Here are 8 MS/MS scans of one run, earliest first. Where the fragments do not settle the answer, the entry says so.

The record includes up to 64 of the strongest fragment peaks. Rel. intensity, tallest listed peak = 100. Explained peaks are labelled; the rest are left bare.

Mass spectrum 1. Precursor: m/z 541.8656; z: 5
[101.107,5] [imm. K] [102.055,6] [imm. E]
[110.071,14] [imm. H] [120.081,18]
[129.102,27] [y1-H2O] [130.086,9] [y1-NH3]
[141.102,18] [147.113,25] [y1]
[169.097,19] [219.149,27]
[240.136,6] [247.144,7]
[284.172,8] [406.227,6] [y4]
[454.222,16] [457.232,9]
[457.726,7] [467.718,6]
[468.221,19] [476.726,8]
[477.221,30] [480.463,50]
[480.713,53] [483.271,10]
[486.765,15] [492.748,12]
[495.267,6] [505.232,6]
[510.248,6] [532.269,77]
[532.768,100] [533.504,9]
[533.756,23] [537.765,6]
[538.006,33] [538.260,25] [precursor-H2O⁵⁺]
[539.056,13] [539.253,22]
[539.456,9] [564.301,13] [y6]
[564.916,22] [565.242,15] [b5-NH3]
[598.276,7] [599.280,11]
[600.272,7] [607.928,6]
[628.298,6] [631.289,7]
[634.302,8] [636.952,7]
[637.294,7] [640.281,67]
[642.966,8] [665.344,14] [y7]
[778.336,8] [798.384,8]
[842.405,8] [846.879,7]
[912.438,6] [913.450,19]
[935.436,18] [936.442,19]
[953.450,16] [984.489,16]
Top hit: TQTNHKEEN[Deamidated]TSNEKPSTITSATSAK (0.15); or TQTNHKEENTSN[Deamidated]EKPSTITSATSAK (0.15); or TQTN[Deamidated]HKEENTSNEKPSTITSATSAK (0.15); or TQTNHKEENTSNEKPSTITSATSAK at M+1 (0.10)
Neutral mass: 2704.292 Da

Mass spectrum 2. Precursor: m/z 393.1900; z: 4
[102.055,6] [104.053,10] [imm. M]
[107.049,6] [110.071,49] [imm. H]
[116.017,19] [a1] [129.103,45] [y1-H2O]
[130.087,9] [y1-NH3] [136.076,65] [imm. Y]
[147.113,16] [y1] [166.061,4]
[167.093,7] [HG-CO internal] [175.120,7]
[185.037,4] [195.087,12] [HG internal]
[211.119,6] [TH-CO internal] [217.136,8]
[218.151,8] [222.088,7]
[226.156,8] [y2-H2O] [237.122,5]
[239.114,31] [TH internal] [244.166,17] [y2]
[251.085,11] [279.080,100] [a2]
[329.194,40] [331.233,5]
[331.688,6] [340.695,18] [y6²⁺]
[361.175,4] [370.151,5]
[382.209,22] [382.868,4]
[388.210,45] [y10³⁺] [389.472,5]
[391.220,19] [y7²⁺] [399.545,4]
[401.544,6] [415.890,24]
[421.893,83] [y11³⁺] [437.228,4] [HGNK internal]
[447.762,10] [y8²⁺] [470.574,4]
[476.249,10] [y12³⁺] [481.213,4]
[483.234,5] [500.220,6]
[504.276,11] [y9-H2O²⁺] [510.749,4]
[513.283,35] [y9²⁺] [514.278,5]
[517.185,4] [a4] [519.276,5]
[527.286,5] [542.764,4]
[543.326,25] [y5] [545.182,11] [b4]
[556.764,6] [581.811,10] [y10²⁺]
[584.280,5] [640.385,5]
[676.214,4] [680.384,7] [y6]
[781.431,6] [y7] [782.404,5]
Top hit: C[Pyro-carbamidomethyl]YTHMITHGNKPK (0.85)
Matched intensity: 73%; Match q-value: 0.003; Neutral mass: 1568.731 Da

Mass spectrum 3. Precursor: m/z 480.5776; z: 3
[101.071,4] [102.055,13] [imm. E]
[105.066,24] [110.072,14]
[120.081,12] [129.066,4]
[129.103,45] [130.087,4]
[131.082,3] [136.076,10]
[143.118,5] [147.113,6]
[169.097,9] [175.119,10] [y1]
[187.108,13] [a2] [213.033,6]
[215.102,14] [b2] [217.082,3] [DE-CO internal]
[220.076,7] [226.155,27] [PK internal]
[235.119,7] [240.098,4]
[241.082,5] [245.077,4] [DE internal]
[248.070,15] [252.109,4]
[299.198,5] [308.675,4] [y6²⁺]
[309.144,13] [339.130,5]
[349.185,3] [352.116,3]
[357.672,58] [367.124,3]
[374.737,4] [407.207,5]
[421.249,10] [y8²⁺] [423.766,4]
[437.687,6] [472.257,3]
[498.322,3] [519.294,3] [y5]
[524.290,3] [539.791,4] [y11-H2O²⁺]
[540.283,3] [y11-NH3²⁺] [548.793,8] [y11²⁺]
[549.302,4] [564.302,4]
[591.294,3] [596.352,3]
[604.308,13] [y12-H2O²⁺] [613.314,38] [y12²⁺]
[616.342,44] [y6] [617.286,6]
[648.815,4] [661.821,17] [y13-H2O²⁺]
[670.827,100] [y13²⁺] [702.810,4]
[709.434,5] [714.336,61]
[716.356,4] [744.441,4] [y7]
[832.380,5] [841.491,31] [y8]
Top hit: VDEN[Ammonia-loss]GTPKPSSLGR (0.70)
Neutral mass: 1438.711 Da

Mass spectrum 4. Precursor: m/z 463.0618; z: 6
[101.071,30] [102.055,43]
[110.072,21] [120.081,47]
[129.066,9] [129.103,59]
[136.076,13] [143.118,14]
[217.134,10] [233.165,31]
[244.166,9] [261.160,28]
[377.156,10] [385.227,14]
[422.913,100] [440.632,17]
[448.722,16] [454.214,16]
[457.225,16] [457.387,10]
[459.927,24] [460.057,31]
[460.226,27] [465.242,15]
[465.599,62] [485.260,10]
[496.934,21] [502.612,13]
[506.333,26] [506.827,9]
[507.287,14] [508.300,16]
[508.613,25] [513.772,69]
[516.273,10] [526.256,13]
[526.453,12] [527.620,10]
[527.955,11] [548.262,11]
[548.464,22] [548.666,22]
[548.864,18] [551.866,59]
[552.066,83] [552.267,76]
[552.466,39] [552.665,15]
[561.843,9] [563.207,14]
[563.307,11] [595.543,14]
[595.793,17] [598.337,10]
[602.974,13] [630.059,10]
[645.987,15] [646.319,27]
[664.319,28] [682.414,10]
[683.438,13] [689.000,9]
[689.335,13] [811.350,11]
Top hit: unassigned
Neutral mass: 2772.327 Da

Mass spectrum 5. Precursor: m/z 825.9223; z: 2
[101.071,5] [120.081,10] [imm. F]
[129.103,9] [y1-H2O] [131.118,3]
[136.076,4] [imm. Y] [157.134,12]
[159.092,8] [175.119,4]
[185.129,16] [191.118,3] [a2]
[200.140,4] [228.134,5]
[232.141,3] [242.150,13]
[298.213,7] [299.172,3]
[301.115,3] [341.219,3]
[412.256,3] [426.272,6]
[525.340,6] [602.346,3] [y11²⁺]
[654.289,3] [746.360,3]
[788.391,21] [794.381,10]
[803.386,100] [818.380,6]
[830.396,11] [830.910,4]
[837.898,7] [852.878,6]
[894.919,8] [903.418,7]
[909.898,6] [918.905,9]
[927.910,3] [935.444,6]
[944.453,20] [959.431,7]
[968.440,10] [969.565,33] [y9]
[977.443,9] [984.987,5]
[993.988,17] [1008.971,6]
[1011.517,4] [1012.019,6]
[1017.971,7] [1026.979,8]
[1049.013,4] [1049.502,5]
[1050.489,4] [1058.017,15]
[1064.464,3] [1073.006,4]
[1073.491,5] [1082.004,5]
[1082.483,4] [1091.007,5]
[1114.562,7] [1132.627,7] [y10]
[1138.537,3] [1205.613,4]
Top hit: FAN[Deamidated]GGAYPPDLSLVTK (0.50)
Neutral mass: 1649.830 Da

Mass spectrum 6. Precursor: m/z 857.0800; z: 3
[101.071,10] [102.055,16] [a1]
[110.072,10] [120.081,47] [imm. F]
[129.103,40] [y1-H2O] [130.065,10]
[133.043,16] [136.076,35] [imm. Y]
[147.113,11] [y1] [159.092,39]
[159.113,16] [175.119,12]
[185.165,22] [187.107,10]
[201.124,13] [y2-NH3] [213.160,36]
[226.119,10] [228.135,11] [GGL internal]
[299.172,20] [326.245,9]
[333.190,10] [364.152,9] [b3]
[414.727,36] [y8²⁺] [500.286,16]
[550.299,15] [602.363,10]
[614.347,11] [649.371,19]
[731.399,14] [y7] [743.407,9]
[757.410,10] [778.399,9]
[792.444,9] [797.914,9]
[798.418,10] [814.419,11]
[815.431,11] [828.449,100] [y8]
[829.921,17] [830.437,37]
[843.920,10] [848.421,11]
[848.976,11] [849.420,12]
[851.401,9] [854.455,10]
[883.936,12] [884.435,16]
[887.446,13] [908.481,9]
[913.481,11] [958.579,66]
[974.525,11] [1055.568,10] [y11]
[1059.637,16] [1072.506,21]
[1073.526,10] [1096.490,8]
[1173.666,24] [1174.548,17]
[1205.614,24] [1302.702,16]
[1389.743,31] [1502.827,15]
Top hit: EAYFTAIDGTGADNSGGLPPEISSAK at M+1 (0.60)
Neutral mass: 2568.218 Da (M+1 peak)

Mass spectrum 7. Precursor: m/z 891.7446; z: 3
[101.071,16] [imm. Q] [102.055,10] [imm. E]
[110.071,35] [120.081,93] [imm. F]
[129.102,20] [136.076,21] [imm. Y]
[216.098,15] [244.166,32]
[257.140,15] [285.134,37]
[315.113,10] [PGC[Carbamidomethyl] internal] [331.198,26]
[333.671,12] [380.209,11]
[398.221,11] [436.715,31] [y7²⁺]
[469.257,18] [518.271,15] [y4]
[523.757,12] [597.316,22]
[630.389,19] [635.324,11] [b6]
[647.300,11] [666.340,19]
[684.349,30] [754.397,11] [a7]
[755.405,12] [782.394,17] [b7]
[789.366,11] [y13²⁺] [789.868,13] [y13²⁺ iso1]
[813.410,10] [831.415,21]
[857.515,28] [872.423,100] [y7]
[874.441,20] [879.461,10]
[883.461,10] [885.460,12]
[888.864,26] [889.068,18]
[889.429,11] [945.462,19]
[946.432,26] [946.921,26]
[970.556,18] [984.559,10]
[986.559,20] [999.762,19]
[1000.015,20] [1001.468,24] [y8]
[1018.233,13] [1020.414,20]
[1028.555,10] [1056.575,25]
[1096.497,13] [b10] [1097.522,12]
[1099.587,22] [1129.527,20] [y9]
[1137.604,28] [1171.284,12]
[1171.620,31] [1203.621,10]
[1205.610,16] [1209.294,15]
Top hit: GIFGM[Oxidation]IFPGC[Carbamidomethyl]PSTYQEPQESQQR (0.90)
Matched intensity: 32%; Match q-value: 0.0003; Neutral mass: 2672.212 Da; Cleavage: one end was not made by the enzyme

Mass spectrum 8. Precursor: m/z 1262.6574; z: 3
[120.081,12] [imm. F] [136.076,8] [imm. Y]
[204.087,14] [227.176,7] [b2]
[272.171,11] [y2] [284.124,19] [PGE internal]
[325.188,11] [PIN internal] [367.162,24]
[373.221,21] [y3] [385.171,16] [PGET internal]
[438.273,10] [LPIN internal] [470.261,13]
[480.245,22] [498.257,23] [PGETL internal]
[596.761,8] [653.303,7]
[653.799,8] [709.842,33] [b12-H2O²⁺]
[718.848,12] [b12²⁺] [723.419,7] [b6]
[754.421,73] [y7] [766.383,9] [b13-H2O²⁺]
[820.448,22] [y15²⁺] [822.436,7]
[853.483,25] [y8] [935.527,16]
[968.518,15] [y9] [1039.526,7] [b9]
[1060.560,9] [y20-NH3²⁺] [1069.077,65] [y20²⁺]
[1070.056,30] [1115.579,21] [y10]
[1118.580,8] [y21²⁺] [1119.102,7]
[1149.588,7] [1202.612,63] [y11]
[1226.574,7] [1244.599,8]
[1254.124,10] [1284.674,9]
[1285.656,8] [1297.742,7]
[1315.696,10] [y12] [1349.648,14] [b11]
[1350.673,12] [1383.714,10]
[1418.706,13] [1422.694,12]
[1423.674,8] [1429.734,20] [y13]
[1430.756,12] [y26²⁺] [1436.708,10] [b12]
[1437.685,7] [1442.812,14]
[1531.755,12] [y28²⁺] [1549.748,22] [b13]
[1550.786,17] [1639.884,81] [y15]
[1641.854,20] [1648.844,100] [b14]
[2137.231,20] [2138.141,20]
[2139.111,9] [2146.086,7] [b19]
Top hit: ILPVHYSDNYFSLVPGETLPINISFDVPQGVTPR at M+1 (0.99)
Matched intensity: 68%; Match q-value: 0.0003; Neutral mass: 3784.950 Da (M+1 peak)

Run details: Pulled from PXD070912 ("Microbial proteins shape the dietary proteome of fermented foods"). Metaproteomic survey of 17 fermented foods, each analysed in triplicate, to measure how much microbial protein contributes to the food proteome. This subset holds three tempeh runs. Sample conditions: material: tempeh; extract: SDS lysate, S-Trap tryptic peptides. Digestion: trypsin. Setup: Orbitrap Exploris 480, HCD.